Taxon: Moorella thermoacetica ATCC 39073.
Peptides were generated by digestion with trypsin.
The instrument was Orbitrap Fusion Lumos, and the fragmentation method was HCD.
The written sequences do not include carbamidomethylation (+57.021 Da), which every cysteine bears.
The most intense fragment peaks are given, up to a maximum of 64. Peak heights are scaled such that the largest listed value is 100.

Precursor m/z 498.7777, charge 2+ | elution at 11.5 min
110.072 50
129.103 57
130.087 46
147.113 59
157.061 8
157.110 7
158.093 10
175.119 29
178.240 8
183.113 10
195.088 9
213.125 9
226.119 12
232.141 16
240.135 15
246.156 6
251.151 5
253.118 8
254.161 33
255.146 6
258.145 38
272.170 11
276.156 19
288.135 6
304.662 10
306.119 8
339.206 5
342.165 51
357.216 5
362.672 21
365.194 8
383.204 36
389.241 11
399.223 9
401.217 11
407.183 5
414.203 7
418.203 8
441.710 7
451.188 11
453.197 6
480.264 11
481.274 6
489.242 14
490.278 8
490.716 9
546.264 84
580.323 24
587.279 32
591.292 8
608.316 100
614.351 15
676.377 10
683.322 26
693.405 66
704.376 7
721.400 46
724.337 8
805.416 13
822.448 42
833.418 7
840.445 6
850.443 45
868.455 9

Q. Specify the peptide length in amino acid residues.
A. Residues: 8.

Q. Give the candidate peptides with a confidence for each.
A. RPEPQLEK
Match confidence: confident, 99%
Also possible: none in contention

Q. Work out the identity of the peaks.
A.
| m/z | ion |
|---|---|
| 129.10 | y1-H2O |
| 130.09 | y1-NH3 |
| 147.11 | y1 |
| 226.12 | int PQ |
| 254.16 | b2 |
| 258.15 | y2-H2O |
| 276.16 | y2 |
| 304.66 | b5++ |
| 339.21 | int PQL |
| 365.19 | b3-H2O |
| 383.20 | b3 |
| 389.24 | y3 |
| 580.32 | a5 |
| 591.29 | b5-NH3 |
| 608.32 | b5 |
| 614.35 | y5 |
| 693.41 | a6 |
| 704.38 | b6-NH3 |
| 721.40 | b6 |
| 822.45 | a7 |
| 833.42 | b7-NH3 |
| 840.45 | y7 |
| 850.44 | b7 |
Likely interfering peptide: EWHGAGEGR [z=2] - y1 175.12, y2 232.14, y4 418.20, y5 489.24, y6 546.26, y7 683.32